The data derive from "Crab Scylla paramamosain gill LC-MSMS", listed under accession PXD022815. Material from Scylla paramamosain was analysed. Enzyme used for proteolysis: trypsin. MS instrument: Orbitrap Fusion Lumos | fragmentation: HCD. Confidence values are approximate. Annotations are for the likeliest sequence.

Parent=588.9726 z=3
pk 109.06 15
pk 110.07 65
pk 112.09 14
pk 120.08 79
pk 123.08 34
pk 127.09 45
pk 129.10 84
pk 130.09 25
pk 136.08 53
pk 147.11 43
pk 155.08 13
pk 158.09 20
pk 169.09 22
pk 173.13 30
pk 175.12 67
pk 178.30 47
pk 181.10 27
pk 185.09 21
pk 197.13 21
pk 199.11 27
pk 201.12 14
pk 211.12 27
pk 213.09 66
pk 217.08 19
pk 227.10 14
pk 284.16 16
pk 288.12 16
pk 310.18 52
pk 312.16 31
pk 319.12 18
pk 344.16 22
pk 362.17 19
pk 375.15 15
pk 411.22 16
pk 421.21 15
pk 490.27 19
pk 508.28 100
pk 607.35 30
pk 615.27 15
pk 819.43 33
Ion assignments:
508.28  y4
129.10  y1-H2O
136.08  imm Y
310.18  y2
147.11  y1
819.43  y7
312.16  internal VPD
607.35  y5
130.09  y1-NH3
344.16  internal PTY-H2O
490.27  y4-H2O
362.17  internal PTY
288.12  internal SEA
411.22  y3
615.27  b6-H2O
375.15  internal SSEA
Match: K[Carbamyl]SSEASITVPDVPTYK (0.35)